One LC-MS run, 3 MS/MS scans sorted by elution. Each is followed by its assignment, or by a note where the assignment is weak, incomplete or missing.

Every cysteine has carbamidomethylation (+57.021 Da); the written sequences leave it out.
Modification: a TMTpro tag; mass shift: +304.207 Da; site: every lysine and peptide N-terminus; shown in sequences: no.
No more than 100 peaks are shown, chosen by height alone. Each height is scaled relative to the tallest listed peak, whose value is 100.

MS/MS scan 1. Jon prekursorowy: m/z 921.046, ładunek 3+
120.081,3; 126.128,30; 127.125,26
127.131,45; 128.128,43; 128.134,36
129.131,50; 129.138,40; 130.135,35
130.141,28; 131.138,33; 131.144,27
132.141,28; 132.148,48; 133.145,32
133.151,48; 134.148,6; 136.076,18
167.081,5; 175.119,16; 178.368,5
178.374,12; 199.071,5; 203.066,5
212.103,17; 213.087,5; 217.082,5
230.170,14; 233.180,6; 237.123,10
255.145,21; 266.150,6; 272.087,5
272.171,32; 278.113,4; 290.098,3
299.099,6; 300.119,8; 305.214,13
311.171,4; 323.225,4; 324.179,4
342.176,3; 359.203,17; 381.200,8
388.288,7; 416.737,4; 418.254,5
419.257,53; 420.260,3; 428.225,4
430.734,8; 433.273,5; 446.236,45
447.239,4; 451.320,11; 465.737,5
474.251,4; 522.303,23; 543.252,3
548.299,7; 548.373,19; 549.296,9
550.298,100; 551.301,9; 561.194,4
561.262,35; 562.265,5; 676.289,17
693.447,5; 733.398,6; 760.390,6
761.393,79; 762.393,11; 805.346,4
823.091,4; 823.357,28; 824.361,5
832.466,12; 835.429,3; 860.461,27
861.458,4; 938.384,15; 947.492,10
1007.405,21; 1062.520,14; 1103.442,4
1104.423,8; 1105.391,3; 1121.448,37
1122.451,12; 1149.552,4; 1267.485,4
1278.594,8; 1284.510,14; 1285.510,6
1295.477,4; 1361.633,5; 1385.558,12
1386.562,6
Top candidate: NMPNVSDSETYNS(ph)DFDDSSPR
Est. probability: 99%
Protein match: Deoxynucleotidyltransferase terminal-interacting protein 2 (Dnttip2, Q8R2M2)
Position in protein: 243-263
Annotated peaks: 175.119 y1, 272.171 y2, 359.203 y3, 446.236 y4, 561.262 y5, 676.289 y6, 823.357 y7, 938.384 y8, 1105.391 y9, 419.257 b1, 550.298 b2, 761.393 b4, 860.461 b5, 947.492 b6, 1062.520 b7, 1149.552 b8, 1278.594 b9, 255.145 y2-NH3, 342.176 y3-NH3, 428.225 y4-H2O, 543.252 y5-H2O, 805.346 y7-H2O, 1007.405 y9-H3PO4, 1121.448 y10-H3PO4, 1284.510 y11-H3PO4, 1385.558 y12-H3PO4, 1361.633 b10-H2O, 522.303 a2, 733.398 a4, 832.466 a5, 199.071 int SE-H2O, 203.066 int SD, 212.103 int PN, 217.082 int SE, 272.087 int SDS-H2O, 278.113 int YN, 290.098 int SDS, 311.171 int PNV, 120.081 Imm-F, 136.076 Imm-Y, 305.214 whole tag, 126.128 reporter, 127.125 reporter, 127.131 reporter, 128.128 reporter, 128.134 reporter, 129.131 reporter, 129.138 reporter, 130.135 reporter, 130.141 reporter, 131.138 reporter, 131.144 reporter, 132.141 reporter, 132.148 reporter, 133.145 reporter, 133.151 reporter, 134.148 reporter, 420.260 b1 isotope, 447.239 y4 isotope, 551.301 b2 isotope, 562.265 y5 isotope, 762.393 b4 isotope, 824.361 y7 isotope, 861.458 b5 isotope, 1122.451 y10-H3PO4 isotope, 1285.510 y11-H3PO4 isotope, 1386.562 y12-H3PO4 isotope

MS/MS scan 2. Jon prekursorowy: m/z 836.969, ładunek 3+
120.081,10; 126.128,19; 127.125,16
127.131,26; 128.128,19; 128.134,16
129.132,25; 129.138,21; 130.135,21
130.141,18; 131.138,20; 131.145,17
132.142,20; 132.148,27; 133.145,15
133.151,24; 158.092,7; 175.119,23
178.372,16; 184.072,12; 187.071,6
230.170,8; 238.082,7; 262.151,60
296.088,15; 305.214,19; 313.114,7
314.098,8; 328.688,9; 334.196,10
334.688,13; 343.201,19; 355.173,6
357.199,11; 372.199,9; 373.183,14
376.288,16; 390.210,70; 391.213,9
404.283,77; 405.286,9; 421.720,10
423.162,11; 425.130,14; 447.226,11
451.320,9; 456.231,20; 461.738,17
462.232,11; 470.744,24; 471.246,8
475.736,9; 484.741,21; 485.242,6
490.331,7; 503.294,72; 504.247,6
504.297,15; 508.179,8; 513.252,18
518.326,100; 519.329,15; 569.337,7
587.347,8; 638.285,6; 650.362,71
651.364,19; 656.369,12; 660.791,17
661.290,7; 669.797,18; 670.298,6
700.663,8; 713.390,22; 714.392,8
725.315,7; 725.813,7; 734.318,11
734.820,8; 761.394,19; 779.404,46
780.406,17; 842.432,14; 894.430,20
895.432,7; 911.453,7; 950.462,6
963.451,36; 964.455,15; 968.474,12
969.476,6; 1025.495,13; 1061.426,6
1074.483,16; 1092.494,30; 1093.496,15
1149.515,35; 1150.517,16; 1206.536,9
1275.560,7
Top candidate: AM(ox)QDS(ph)PEEEECGEMGS(ph)SR
Est. probability: 55%
Other contenders: AM(ox)QDSPEEEECGEMGS(ph)S(ph)R - 5%
The site of the modification is ambiguous.
Annotated peaks, assuming the first: 175.119 y1, 262.151 y2, 158.092 y1-NH3, 587.347 b3-CH4SO, 305.214 whole tag, 126.128 reporter, 127.125 reporter, 127.131 reporter, 128.128 reporter, 128.134 reporter, 129.132 reporter, 129.138 reporter, 130.135 reporter, 130.141 reporter, 131.138 reporter, 131.145 reporter, 132.142 reporter, 132.148 reporter, 133.145 reporter, 133.151 reporter

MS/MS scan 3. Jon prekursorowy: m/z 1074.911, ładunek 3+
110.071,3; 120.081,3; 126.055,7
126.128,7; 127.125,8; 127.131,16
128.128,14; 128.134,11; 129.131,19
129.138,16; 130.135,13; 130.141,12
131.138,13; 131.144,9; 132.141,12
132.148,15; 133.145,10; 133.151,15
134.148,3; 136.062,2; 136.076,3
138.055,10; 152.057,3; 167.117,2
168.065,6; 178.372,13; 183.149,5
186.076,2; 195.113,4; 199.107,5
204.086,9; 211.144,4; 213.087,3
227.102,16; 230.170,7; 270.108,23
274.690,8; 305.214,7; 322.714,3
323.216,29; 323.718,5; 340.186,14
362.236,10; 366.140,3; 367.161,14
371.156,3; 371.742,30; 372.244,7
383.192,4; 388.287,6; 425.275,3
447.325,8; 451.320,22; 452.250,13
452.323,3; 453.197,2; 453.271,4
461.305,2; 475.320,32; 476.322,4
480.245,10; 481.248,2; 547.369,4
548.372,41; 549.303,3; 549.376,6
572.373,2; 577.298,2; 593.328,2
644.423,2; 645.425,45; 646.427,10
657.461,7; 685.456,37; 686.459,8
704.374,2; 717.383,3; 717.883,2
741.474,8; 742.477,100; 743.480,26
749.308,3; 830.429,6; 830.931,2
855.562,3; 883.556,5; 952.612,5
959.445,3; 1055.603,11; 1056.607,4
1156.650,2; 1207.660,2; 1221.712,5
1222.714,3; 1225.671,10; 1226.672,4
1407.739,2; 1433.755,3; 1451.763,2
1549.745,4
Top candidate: GIPLPTGDTS(ph)PEPELLPGDPLPPPK
Est. probability: 98%
Protein match: Eukaryotic translation initiation factor 3 subunit G (Eif3g, Q9Z1D1)
Position in protein: 33-57
Annotated peaks: 451.320 y1, 548.372 y2, 274.690 y2²⁺, 645.425 y3, 323.216 y3²⁺, 742.477 y4, 371.742 y4²⁺, 855.562 y5, 952.612 y6, 1221.712 y9, 362.236 b1, 475.320 b2, 572.373 b3, 685.456 b4, 883.556 b6, 1055.603 b8, 1156.650 b9, 1549.745 b12, 1225.671 b10-H3PO4, 1451.763 b12-H3PO4, 447.325 a2, 657.461 a4, 167.117 int PP-CO, 183.149 int IP-CO, 195.113 int PP, 199.107 int PT, 211.144 int IP, 213.087 int DP, 227.102 int PE, 270.108 int PGD, 340.186 int PEL, 367.161 int PGDP, 371.156 int PTGD, 383.192 int LPGD, 453.197 int PEPE, 453.271 int PELL, 480.245 int PGDPL, 577.298 int PGDPLP, 305.214 whole tag, 126.128 reporter, 127.125 reporter, 127.131 reporter, 128.128 reporter, 128.134 reporter, 129.131 reporter, 129.138 reporter, 130.135 reporter, 130.141 reporter, 131.138 reporter, 131.144 reporter, 132.141 reporter, 132.148 reporter, 133.145 reporter, 133.151 reporter, 134.148 reporter, 323.718 y3²⁺ isotope, 372.244 y4²⁺ isotope, 452.323 y1 isotope, 476.322 b2 isotope, 481.248 int PGDPL isotope, 549.376 y2 isotope, 646.427 y3 isotope, 686.459 b4 isotope, 743.480 y4 isotope, 1056.607 b8 isotope, 1222.714 y9 isotope, 1226.672 b10-H3PO4 isotope

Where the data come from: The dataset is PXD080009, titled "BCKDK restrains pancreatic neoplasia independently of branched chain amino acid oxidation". Species of origin: Mus musculus. The peptides result from digestion with trypsin. Mass spectrometer: Orbitrap Fusion Lumos. Fragmentation method: HCD.